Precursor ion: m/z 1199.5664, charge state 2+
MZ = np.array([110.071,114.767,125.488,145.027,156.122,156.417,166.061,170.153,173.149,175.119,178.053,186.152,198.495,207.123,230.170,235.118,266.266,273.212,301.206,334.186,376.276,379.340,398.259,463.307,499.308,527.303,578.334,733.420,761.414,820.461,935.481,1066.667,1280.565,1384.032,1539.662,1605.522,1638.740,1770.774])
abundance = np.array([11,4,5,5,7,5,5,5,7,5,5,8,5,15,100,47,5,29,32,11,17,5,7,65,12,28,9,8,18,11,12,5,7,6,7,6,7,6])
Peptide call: [TMT6plex]-APEPHVEEDDDDELDSK[TMT6plex] (99%)
Modified residues: a TMT 6/10/11-plex tag on the N-terminus and a TMT 6/10/11-plex tag on K17
Monoisotopic mass: 2397.1225 Da
Error: -1.8 ppm
Explained intensity: 79%
Backbone bonds with an ion: 10 of 16
Protein match: Rho GDP-dissociation inhibitor 2 (ARHGDIB, P52566)
Neutral mass: 2397.118 Da
Interpreted peaks: tag ion = 230.170, y2 = 463.307, int(PH) = 235.118, b1 = 301.206, a1 = 273.212, b3 = 527.303, b5 = 761.414, y1 = 376.276, int(PH-CO) = 207.123, a3 = 499.308, y6 = 935.481, y5 = 820.461, immonium H = 110.071, int(PHV) = 334.186, y3 = 578.334, a5 = 733.420, y9 = 1280.565, b2 = 398.259

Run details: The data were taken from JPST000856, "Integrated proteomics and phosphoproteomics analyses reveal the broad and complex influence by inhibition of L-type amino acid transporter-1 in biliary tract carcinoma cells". This one is from Homo sapiens. Experimental condition: strain: HuCCT1; material: biliary tract cancer cells; extract: whole proteome. Proteins were cut into peptides with trypsin. Measurements were performed with Q Exactive as the instrument.